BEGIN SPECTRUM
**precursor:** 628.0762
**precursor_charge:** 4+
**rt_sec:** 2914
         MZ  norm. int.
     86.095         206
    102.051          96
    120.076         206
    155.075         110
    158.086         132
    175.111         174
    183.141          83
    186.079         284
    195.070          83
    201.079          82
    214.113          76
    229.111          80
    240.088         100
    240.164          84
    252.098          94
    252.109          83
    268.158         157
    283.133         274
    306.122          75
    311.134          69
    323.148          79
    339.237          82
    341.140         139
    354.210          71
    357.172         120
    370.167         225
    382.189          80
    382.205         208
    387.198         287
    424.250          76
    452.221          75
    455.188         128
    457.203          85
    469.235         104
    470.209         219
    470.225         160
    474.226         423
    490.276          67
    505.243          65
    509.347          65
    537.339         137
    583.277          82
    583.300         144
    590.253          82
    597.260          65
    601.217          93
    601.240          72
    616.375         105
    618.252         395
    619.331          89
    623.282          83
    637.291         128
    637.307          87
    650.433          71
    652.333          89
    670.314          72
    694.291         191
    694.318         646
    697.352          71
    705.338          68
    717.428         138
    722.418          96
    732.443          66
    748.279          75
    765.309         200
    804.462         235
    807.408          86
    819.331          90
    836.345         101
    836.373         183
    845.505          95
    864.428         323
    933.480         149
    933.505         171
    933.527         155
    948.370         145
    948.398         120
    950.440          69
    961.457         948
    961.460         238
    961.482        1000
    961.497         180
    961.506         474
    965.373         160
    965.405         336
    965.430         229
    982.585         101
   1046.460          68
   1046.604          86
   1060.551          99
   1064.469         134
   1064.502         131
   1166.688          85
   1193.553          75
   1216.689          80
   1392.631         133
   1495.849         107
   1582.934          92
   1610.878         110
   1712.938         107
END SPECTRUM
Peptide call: [Carbamidomethyl]-GHAFLSQTDTEVIAHLLEETLK
Probability: 0.30
Alternatives: GH[Carbamidomethyl]AFLSQTDTEVIAHLLEETLK (0.10); something unlisted (0.60)
The site of the modification is ambiguous.
Interpreted peaks under the best match:
  86.10 imm. L/I
  252.11 b2
  323.15 b3
  470.21 b4
  583.30 b5
  619.33 y5
  652.33 b6-H2O
  845.51 y7
  1166.69 y10
  1495.85 y13
  1610.88 y14

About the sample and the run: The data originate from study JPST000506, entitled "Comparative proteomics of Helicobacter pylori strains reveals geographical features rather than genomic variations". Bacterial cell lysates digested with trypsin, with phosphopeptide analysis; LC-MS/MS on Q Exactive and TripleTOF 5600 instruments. Sample details: organism: Helicobacter pylori. The protein sample was treated with trypsin for digestion.